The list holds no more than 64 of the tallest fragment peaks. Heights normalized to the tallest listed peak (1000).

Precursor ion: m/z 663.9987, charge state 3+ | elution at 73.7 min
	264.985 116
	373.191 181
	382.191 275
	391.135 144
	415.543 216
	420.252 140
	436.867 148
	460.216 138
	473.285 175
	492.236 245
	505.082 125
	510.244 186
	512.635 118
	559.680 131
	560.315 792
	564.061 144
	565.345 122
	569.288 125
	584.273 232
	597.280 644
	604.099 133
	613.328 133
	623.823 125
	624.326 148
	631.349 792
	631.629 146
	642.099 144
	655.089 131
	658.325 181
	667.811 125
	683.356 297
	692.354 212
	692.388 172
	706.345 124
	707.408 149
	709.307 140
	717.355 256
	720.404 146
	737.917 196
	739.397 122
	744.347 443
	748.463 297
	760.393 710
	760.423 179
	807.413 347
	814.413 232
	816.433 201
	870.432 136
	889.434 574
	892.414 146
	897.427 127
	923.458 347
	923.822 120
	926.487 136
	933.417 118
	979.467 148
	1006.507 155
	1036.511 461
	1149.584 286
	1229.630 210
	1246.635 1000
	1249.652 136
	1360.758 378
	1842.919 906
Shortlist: {"FSQMLHPIFEEASNIAR": "almost certain"}
Mods: none
Chemical formula: C89H136N24O26S
Calculated monoisotopic mass: 1988.9778 Da
Mass error: -1.8 ppm
Matched intensity: 50%
Observed mass: 1988.974 Da
Residues the ladder does not order: S2-Q3, M4-L5, N14-R17
Peak identities:
373.191  internal-QML
382.191  internal-MLH
473.285  y4+
510.244  y9-NH3++
560.315  y5+
623.823  y11++
624.326  y11++ iso1
631.349  y6+
658.325  parent-NH3+++
683.356  y12-H2O++
692.354  y12++
744.347  b6+
760.393  y7+
814.413  y14++
889.434  y8+
1036.511  y9+
1149.584  y10+
1246.635  y11+
1842.919  y16+

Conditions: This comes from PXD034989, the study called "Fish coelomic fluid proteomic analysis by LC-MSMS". The protease used was trypsin. The instrument used was timsTOF Pro.